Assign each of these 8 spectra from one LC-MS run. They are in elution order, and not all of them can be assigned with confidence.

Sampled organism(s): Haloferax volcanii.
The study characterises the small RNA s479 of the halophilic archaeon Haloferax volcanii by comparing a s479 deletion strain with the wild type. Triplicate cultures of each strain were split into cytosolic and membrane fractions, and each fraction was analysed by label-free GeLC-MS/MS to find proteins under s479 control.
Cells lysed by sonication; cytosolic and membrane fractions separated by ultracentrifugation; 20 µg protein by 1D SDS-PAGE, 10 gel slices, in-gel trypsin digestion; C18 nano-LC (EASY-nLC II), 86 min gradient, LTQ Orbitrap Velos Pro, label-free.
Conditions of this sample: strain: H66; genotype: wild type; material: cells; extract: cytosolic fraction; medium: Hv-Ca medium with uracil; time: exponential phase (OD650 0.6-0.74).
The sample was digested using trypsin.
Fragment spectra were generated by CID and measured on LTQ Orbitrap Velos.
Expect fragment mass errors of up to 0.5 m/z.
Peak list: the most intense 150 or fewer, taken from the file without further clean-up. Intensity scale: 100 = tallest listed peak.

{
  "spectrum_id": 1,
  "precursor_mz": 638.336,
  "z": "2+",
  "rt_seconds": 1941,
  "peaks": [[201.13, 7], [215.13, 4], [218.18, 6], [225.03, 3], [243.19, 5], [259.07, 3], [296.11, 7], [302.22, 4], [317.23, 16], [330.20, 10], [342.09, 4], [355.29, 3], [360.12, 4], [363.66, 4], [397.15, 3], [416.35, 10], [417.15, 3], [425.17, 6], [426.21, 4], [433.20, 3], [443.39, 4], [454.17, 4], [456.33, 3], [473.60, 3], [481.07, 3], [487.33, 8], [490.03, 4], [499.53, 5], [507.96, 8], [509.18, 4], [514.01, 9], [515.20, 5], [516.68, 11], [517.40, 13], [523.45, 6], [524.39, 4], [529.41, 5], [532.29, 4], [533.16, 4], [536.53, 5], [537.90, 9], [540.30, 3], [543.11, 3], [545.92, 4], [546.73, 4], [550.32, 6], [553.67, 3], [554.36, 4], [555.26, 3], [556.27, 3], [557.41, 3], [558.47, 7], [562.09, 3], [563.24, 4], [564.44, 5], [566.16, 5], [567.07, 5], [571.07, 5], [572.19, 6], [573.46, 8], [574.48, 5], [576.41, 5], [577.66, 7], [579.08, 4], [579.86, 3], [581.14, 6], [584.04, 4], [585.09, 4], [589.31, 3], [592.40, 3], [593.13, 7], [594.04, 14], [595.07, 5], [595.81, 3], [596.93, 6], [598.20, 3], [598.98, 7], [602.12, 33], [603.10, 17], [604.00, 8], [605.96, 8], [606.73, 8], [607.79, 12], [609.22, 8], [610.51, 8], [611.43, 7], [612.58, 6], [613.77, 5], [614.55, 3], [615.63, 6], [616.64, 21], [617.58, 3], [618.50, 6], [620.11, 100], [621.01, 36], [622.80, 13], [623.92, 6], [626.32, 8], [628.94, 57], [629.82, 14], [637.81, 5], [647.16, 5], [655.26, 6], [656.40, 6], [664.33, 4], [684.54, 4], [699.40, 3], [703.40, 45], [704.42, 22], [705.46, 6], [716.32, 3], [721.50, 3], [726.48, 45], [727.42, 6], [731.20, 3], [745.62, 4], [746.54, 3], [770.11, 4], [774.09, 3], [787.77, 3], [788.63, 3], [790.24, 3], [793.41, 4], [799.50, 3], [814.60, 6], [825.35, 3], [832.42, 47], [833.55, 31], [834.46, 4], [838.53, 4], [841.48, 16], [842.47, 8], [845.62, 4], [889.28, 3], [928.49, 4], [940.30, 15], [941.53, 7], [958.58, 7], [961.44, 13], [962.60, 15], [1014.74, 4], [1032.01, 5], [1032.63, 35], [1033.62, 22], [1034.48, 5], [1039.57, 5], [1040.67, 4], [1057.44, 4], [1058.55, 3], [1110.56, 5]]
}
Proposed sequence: EIAEETDAVVAK via the M+1 peak
Estimated probability: 90%
Intensity explained: 30% | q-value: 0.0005
Labelled peaks: [(201.13, "y(2)-NH3"), (215.13, "a(2)"), (218.18, "y(2)"), (243.19, "b(2)"), (296.11, "b(3)-H2O"), (317.23, "y(3)"), (416.35, "y(4)"), (417.15, "y(4) M+1"), (425.17, "b(4)-H2O"), (487.33, "y(5)"), (516.68, "y(10)(2+)"), (572.19, "b(5)"), (573.46, "y(11)(2+)"), (628.94, "parent-H2O(2+)"), (655.26, "b(6)-H2O"), (703.40, "y(7)"), (704.42, "y(7) M+1"), (832.42, "y(8)"), (833.55, "y(8) M+1"), (961.44, "y(9)"), (1032.63, "y(10)"), (1033.62, "y(10) M+1"), (1057.44, "b(10)"), (1058.55, "b(10) M+1"), (1110.56, "b(11)-H2O")]

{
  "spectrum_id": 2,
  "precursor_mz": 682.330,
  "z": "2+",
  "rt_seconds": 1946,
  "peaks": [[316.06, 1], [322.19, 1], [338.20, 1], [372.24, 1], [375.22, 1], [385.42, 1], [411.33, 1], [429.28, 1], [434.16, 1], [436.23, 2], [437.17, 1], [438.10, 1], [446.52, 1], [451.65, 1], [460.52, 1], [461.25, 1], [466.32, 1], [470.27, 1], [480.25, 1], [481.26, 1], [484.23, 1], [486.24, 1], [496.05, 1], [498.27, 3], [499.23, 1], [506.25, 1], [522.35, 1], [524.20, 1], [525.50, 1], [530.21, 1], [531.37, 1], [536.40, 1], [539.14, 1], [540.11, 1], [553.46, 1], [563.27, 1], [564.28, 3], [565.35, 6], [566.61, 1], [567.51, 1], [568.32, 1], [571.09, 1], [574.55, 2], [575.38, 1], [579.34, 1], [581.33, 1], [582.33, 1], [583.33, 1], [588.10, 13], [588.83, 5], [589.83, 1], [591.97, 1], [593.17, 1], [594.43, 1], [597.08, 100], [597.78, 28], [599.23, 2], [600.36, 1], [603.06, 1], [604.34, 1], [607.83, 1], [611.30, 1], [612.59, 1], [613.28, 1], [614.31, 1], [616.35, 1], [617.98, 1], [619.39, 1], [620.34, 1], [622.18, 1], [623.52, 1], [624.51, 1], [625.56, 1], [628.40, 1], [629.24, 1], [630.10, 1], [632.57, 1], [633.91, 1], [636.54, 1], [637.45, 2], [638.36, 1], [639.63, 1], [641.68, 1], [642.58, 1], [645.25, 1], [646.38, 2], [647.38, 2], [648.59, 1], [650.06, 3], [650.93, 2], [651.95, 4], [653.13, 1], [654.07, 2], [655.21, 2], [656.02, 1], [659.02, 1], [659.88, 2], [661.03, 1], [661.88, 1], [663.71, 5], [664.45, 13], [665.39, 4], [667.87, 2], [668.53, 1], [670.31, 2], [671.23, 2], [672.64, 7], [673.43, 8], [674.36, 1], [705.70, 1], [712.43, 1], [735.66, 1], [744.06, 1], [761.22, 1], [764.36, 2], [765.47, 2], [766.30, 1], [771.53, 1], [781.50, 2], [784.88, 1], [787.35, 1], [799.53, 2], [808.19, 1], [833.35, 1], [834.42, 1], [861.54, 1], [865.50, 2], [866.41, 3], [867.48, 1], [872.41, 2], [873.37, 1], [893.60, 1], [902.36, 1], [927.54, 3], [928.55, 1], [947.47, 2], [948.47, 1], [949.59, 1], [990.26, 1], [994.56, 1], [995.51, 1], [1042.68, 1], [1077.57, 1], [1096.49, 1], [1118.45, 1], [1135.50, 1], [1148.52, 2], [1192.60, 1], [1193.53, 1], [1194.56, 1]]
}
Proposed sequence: GIPTETSIQN[Deamidated]M[Oxidation]R
Estimated probability: 60%
Lower-ranked matches: GIPTETSIQ[Deamidated]NM[Oxidation]R, probability 35%
The peaks do not settle the modification site.
Labelled peaks for the leading candidate: [(498.27, "b(5)"), (499.23, "b(5) M+1"), (565.35, "y(4)"), (588.10, "y(10)-H2O(2+)"), (597.08, "y(10)(2+)"), (673.43, "parent-H2O(2+)"), (866.41, "y(7)"), (867.48, "y(7) M+1"), (927.54, "b(9)"), (928.55, "b(9) M+1")]

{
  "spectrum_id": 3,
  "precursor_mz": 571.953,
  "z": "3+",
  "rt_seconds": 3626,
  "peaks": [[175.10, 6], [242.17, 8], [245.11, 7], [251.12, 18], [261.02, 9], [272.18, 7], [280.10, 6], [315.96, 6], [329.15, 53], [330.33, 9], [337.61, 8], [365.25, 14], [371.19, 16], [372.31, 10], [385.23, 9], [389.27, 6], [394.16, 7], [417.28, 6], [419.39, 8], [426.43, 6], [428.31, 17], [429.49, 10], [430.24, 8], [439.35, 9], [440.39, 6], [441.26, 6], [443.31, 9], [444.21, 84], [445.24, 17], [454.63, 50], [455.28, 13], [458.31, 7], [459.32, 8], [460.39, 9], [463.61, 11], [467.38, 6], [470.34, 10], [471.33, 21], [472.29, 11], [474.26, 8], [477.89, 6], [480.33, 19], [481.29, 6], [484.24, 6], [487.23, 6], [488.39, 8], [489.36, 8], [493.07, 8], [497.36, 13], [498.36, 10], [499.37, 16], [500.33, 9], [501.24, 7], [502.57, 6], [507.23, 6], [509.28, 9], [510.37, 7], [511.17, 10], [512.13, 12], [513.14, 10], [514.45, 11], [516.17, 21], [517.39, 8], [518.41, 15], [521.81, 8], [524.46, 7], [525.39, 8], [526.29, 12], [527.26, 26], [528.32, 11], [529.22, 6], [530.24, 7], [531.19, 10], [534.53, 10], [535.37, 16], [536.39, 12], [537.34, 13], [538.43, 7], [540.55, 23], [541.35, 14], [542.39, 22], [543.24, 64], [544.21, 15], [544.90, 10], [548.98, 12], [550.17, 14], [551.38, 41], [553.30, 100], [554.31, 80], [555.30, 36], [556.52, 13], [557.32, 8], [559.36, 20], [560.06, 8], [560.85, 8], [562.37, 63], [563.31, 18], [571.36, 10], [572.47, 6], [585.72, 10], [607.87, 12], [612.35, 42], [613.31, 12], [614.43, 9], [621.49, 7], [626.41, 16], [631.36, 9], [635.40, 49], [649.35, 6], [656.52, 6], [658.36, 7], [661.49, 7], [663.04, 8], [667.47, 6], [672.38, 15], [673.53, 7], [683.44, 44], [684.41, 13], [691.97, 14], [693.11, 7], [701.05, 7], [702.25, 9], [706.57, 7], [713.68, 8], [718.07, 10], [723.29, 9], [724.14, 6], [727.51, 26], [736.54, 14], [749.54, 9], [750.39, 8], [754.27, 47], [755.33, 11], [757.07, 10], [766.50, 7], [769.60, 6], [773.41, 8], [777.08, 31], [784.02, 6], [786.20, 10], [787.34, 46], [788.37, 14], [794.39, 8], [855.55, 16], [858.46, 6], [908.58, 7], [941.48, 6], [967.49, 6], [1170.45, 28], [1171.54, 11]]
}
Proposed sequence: AAVADALAATADEVDPGR via the M+1 peak
Estimated probability: 99%
Intensity explained: 35% | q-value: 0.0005
Labelled peaks: [(175.10, "y(1)"), (242.17, "b(3)"), (329.15, "y(3)"), (394.16, "y(7)(2+)"), (428.31, "b(10)(2+) or b(5)"), (444.21, "y(4)"), (445.24, "y(4) M+1"), (454.63, "b(11)-H2O(2+)"), (480.33, "y(9)(2+)"), (516.17, "y(10)(2+)"), (543.24, "y(5)"), (544.21, "y(5) M+1"), (551.38, "y(11)(2+)"), (585.72, "b(13)(2+)"), (607.87, "y(12)(2+)"), (612.35, "b(7)"), (613.31, "b(7) M+1"), (635.40, "b(14)(2+)"), (672.38, "y(6)"), (673.53, "y(6) M+1"), (683.44, "b(8)"), (684.41, "b(8) M+1"), (736.54, "y(15)(2+)"), (754.27, "b(9)"), (755.33, "b(9) M+1"), (787.34, "y(7)"), (788.37, "y(7) M+1"), (858.46, "y(8)"), (1170.45, "b(13)"), (1171.54, "b(13) M+1")]

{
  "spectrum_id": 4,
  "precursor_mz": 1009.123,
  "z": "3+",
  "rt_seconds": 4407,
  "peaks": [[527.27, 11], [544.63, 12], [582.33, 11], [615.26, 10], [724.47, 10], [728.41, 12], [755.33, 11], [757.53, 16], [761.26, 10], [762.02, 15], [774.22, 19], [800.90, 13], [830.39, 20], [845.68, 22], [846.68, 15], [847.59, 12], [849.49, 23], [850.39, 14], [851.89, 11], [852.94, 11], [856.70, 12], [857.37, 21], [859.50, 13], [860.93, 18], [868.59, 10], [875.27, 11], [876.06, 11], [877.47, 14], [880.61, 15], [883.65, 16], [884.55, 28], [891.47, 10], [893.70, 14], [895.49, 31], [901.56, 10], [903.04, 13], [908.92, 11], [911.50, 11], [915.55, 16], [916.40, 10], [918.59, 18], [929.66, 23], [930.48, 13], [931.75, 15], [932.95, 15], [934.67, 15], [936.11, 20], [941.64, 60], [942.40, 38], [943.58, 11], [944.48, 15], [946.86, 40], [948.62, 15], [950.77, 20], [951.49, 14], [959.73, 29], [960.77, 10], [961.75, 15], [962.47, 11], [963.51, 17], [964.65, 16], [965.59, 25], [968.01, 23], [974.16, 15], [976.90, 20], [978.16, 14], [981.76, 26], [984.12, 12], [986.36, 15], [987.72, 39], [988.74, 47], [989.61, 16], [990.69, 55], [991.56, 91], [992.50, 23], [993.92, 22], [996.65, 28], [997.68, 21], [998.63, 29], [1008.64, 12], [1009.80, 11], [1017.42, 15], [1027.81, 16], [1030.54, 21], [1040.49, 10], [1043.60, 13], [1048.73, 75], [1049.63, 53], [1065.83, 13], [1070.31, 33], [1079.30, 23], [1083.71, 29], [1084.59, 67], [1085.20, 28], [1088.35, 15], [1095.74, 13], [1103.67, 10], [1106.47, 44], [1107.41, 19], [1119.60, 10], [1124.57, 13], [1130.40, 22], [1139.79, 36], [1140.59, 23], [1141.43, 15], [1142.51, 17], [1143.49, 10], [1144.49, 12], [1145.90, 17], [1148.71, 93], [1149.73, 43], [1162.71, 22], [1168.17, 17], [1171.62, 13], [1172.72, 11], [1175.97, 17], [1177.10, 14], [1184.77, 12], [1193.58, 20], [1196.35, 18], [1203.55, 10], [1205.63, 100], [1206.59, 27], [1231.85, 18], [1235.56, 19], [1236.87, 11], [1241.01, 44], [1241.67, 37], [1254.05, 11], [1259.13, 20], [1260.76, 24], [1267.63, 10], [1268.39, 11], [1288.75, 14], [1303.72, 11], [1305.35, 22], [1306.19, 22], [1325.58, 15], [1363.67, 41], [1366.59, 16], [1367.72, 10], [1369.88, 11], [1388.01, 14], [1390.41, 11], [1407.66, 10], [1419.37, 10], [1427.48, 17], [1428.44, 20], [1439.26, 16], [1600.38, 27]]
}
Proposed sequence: GLEDEALEATLDDREMEGSIDDEETIK via the M+2 peak
Estimated probability: 99%
Intensity explained: 19% | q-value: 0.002
Labelled peaks: [(615.26, "b(6)"), (728.41, "b(7)"), (849.49, "y(7)"), (850.39, "y(7) M+1"), (857.37, "b(8)"), (941.64, "y(16)(2+)"), (962.47, "y(8)"), (987.72, "b(18)(2+)"), (1048.73, "y(18)(2+)"), (1106.47, "y(10)"), (1107.41, "y(10) M+1"), (1142.51, "b(11)"), (1143.49, "b(11) M+1"), (1148.71, "y(20)(2+)"), (1235.56, "y(11)"), (1241.01, "y(22)(2+)"), (1267.63, "b(23)(2+)"), (1305.35, "y(23)(2+)"), (1366.59, "y(12)"), (1367.72, "y(12) M+1"), (1439.26, "b(26)(2+)")]

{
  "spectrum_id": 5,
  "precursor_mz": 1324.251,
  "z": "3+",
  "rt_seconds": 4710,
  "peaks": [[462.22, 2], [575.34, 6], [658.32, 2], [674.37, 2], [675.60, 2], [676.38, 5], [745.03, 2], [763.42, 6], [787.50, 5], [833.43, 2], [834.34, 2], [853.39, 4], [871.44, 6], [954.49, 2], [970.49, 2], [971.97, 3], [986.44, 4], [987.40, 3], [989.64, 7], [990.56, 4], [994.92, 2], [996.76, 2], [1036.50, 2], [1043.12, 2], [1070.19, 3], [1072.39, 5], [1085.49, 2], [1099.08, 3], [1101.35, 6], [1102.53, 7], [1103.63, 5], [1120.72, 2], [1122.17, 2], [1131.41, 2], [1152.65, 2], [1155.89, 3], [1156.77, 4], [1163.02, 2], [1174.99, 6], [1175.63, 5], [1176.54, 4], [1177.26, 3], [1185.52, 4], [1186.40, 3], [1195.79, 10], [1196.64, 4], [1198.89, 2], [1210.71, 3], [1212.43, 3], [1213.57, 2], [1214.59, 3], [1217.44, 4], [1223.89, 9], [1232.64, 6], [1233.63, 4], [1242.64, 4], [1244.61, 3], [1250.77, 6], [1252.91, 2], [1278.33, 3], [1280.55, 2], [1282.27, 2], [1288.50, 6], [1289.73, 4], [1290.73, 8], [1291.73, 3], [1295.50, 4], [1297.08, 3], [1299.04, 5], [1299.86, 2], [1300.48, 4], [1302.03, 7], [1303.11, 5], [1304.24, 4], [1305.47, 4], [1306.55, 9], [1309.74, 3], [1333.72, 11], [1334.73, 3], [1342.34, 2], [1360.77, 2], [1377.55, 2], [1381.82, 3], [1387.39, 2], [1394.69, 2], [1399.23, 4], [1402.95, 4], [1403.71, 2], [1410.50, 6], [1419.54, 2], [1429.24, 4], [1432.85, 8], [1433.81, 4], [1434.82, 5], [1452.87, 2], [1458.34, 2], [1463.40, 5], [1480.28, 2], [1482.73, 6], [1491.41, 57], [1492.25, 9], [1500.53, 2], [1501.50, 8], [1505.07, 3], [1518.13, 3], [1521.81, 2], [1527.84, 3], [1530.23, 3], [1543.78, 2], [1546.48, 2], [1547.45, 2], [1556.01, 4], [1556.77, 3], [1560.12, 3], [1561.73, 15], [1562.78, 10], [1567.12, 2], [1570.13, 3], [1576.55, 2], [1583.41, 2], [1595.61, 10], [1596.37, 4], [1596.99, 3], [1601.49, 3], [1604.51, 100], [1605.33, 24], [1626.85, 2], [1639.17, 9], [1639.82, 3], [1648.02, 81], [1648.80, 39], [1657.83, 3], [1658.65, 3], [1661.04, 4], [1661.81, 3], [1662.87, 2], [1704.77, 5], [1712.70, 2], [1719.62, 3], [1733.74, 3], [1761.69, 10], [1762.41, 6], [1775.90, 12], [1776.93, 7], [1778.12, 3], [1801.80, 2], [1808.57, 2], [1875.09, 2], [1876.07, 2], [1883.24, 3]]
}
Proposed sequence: DADFGGISPEPSAEN[Deamidated]LGGLAEAMAEHDADLGVANDGDADR
Estimated probability: 55%
Lower-ranked matches: DADFGGISPEPSAENLGGLAEAMAEHDADLGVANDGDADR via the M+1 peak, probability 30%
Either deamidation, or the instrument picked a heavier isotope.
Labelled peaks for the leading candidate: [(676.38, "b(7)"), (763.42, "b(8)"), (833.43, "y(8)"), (1244.61, "b(13)"), (1491.41, "y(30)(2+) or b(30)(2+)"), (1604.51, "y(32)(2+)"), (1648.02, "y(33)(2+)"), (1761.69, "y(36)(2+)")]

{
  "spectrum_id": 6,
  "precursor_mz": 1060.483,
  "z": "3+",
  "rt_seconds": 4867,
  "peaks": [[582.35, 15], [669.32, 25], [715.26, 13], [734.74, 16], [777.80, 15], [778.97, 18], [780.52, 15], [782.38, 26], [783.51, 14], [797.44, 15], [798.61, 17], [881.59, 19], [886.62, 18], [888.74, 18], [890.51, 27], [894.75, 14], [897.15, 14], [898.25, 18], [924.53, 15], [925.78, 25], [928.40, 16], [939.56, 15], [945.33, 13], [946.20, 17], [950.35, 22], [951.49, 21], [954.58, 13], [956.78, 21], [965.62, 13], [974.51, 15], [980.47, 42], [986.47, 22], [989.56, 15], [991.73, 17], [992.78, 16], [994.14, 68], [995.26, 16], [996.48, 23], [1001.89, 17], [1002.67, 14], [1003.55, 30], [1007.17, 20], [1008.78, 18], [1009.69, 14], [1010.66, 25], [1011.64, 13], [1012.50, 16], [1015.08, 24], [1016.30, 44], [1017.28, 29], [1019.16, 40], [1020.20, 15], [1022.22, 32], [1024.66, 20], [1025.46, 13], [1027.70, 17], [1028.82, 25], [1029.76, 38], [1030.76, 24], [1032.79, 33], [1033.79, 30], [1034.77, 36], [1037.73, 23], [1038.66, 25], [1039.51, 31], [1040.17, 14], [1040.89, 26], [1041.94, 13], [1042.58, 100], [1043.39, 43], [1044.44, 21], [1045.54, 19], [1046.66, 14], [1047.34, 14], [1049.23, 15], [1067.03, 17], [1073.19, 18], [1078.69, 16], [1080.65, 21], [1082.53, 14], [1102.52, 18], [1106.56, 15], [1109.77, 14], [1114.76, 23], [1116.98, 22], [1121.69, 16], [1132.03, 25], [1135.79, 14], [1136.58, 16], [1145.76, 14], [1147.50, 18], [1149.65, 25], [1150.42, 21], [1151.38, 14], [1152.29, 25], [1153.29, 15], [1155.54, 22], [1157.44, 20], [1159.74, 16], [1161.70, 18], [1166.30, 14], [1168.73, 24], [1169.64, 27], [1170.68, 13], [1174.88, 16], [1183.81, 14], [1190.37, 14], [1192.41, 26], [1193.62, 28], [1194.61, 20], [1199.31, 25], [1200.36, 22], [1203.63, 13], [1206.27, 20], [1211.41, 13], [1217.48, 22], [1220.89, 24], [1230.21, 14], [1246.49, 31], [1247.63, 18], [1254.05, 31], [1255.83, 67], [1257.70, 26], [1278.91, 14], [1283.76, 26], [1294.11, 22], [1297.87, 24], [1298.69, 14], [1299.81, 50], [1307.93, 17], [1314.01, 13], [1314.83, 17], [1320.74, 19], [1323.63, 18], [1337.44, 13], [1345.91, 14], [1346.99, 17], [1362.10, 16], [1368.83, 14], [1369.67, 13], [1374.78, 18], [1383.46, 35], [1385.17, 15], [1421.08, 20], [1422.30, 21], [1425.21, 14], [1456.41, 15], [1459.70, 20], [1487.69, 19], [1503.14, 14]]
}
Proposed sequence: YSGDIEDAVEIQNDTDYGLAGAVISEDYR via the M+1 peak
Estimated probability: 60%
Labelled peaks: [(582.35, "y(4)"), (669.32, "y(5)"), (782.38, "y(6)"), (783.51, "y(6) M+1"), (950.35, "b(9)"), (994.14, "y(18)(2+)"), (1080.65, "y(10)"), (1149.65, "b(22)(2+)"), (1192.41, "b(11)"), (1193.62, "y(11)"), (1194.61, "y(11) M+1"), (1246.49, "b(24)-H2O(2+)"), (1255.83, "b(24)(2+)"), (1257.70, "y(23)(2+)"), (1320.74, "b(12)")]

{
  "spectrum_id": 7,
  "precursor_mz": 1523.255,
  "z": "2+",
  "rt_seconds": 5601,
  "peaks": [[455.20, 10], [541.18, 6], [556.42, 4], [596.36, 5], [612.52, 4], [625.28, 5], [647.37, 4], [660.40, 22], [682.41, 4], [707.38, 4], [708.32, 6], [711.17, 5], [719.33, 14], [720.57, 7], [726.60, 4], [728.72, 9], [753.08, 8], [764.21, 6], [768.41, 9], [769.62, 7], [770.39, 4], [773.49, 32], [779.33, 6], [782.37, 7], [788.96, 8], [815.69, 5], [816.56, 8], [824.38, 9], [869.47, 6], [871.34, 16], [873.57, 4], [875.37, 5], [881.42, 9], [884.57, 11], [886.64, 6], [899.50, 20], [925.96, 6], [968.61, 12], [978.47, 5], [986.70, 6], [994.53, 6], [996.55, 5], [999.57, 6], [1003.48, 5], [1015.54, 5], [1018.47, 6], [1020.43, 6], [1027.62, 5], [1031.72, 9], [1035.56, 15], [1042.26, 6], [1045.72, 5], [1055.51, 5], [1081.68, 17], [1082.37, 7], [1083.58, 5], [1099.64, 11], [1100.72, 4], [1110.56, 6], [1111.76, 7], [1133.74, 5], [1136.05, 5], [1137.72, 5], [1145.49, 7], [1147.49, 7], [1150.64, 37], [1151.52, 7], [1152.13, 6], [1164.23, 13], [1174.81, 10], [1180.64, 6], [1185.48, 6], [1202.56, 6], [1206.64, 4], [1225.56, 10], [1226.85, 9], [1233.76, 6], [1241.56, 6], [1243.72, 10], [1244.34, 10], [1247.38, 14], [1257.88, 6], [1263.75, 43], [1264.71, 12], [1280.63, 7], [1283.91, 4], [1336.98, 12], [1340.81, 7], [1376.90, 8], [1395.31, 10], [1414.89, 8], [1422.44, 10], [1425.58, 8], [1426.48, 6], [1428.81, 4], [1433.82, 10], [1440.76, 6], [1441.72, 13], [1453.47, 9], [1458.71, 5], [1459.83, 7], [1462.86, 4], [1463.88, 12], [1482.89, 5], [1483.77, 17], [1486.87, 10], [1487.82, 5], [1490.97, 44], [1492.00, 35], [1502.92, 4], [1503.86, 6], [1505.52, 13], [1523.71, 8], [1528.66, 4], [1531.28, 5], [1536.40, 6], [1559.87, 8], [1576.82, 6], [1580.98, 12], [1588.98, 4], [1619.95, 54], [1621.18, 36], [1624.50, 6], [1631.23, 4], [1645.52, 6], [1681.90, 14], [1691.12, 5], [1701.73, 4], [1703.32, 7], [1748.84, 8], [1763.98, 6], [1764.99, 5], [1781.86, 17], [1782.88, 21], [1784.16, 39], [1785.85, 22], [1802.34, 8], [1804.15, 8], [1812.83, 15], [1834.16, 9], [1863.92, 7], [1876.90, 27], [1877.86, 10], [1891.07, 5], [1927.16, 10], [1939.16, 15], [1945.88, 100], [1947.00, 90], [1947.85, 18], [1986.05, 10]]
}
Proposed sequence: TDVGGVEGALSIYYENLLDYVIENIER via the M+1 peak
Estimated probability: 95%
Intensity explained: 41% | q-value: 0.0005
Labelled peaks: [(660.40, "y(5)"), (768.41, "b(9)-H2O"), (773.49, "y(6)"), (881.42, "b(10)-H2O"), (899.50, "b(10)"), (968.61, "b(11)-H2O"), (1035.56, "y(8)"), (1081.68, "b(12)-H2O"), (1099.64, "b(12)"), (1100.72, "b(12) M+1"), (1150.64, "y(9)"), (1151.52, "y(9) M+1"), (1263.75, "y(10)"), (1264.71, "y(10) M+1"), (1336.98, "y(23)(2+)"), (1376.90, "y(11)"), (1414.89, "y(25)(2+)"), (1490.97, "y(12)"), (1492.00, "y(12) M+1"), (1619.95, "y(13)"), (1763.98, "b(17)-H2O"), (1781.86, "b(17)"), (1782.88, "y(14)"), (1876.90, "b(18)-H2O"), (1877.86, "b(18)-H2O M+1"), (1945.88, "y(15)"), (1947.00, "y(15) M+1")]

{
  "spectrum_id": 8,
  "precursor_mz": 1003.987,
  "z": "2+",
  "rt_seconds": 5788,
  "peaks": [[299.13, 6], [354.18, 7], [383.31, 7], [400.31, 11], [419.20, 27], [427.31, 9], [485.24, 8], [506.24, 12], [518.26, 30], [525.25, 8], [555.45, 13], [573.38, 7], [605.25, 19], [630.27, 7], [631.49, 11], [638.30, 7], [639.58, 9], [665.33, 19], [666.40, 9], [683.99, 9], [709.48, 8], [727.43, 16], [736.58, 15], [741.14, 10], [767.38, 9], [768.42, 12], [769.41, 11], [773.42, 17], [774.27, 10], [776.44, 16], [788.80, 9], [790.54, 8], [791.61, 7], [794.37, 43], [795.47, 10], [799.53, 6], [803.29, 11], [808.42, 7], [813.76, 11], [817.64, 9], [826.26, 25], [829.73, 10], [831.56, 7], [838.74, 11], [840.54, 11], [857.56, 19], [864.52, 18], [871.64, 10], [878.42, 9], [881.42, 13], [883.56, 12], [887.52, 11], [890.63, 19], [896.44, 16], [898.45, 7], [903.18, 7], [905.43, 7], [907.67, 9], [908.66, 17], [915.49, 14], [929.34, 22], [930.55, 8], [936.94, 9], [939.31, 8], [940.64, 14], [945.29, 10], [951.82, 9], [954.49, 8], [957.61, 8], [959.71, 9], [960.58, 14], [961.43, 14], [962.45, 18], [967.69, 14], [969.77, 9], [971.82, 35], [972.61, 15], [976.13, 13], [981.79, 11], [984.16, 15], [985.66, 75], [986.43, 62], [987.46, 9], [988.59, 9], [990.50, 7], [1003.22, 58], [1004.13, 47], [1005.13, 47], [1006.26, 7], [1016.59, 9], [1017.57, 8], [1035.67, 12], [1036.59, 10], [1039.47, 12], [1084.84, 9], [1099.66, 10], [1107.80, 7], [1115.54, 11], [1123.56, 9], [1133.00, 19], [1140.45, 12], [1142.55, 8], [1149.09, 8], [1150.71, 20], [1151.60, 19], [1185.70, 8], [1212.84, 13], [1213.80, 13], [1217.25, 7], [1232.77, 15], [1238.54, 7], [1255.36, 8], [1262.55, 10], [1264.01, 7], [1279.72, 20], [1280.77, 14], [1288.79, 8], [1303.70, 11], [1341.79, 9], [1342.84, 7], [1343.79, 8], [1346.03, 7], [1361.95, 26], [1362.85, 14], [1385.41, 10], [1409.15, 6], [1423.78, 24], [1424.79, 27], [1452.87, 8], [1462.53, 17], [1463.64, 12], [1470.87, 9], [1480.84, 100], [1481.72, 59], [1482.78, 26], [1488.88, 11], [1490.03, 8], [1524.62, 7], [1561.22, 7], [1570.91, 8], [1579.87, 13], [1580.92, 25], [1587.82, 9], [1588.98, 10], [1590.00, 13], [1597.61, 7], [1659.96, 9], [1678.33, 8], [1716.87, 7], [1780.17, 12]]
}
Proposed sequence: ILEAVGGSEDQIEFVEDR via the M+1 peak
Estimated probability: 99%
Intensity explained: 33% | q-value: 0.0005
Labelled peaks: [(419.20, "y(3)"), (427.31, "b(4)"), (518.26, "y(4)"), (555.45, "a(6)"), (665.33, "y(5)"), (666.40, "y(5) M+1"), (683.99, "y(11)(2+)"), (709.48, "b(8)-H2O"), (727.43, "b(8)"), (741.14, "y(13)(2+)"), (776.44, "y(6)-H2O"), (790.54, "y(14)(2+)"), (794.37, "y(6)"), (795.47, "y(6) M+1"), (826.26, "y(15)(2+)"), (890.63, "y(16)(2+) or y(7)-NH3"), (907.67, "y(7)"), (971.82, "b(10)"), (1035.67, "y(8)"), (1099.66, "b(11)"), (1150.71, "y(9)"), (1212.84, "b(12)"), (1279.72, "y(10)"), (1280.77, "y(10) M+1"), (1341.79, "b(13)"), (1342.84, "b(13) M+1"), (1423.78, "y(12)"), (1424.79, "y(12) M+1"), (1470.87, "b(14)-H2O"), (1480.84, "y(13)"), (1481.72, "y(13) M+1"), (1488.88, "b(14)"), (1490.03, "b(14) M+1"), (1570.91, "b(15)-NH3"), (1579.87, "y(14)"), (1587.82, "b(15)"), (1588.98, "b(15) M+1"), (1716.87, "b(16)")]